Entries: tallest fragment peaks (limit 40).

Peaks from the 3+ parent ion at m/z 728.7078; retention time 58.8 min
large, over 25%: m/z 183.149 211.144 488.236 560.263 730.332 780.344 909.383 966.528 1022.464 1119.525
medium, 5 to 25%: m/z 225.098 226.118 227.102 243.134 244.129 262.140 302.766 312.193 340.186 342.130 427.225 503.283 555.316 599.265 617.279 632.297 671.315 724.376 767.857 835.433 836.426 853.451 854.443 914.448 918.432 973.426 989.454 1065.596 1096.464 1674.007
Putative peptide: DKPLTPNSLVPLEYEPEDK (0.99)
PTMs: none | Calculated mass: 2183.0998 Da | Mass error: +0.8 ppm | Backbone bonds with an ion: 11 of 18 | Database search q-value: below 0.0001 | Precursor neutral mass: 2183.102 Da | Order not fixed by the main ion series: D1-K2, P3-T5, P6-S8, P16-E17, D18-K19
Ions assigned: y2 = 262.14, y4 = 488.24, y5 = 617.28, y6 = 780.34, y7 = 909.38, y8 = 1022.46, y9 = 1119.53, y9^2 = 560.26, b2 = 244.13, b5 = 555.32, b8 = 853.45, b8^2 = 427.23, b9 = 966.53, b10 = 1065.60, y5-H2O = 599.27, b2-H2O = 226.12, b2-NH3 = 227.10, b8-H2O = 835.43, internal PL-CO = 183.15, internal PL = 211.14, internal LE = 243.13, internal PLT = 312.19, internal PLE = 340.19, internal PED = 342.13, internal PLEYE = 632.30

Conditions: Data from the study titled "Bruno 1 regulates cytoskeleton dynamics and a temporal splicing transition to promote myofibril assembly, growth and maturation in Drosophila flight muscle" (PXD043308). In terms of species, the sample is from Drosophila melanogaster. Experimental condition: material: flight muscle. Proteins were cut into peptides with trypsin. The instrument was Q Exactive HF, and the fragmentation method was HCD.